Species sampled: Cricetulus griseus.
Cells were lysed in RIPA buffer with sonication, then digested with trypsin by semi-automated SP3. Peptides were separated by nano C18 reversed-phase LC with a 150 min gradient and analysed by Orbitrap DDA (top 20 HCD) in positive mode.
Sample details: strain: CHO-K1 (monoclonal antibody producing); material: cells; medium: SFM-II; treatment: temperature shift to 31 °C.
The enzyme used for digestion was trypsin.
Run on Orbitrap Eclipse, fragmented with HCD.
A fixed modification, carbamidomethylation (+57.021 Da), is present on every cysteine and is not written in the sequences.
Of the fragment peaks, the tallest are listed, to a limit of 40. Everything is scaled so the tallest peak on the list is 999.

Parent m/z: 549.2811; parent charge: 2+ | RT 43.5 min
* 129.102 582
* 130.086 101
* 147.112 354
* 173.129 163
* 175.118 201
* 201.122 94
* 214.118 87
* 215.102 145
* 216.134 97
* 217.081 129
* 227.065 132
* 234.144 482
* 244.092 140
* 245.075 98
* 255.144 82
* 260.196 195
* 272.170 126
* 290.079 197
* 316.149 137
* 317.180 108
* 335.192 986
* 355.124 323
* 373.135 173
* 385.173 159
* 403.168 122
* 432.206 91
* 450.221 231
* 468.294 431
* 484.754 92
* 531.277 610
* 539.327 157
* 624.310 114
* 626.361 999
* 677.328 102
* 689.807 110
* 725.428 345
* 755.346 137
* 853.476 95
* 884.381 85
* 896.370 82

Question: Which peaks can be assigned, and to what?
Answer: y1 at 175.12, a2 at 217.08, b2-H2O at 227.07, b2 at 245.08, y2-NH3 at 255.14, y2 at 272.17, b3-H2O at 355.12, b3 at 373.14, y4 at 468.29, y9++ at 484.75, y5 at 539.33, y6 at 626.36, y7 at 725.43, y8 at 853.48

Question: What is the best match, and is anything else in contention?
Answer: EDQVSAPVPR
Match confidence: almost certain

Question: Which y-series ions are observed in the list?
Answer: y1, y2, y4, y5, y6, y7, y8 and y9.

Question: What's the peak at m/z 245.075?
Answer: The peak at m/z 245.075 is the ion b2, which here means the first 2 residues (ED), charge 1+.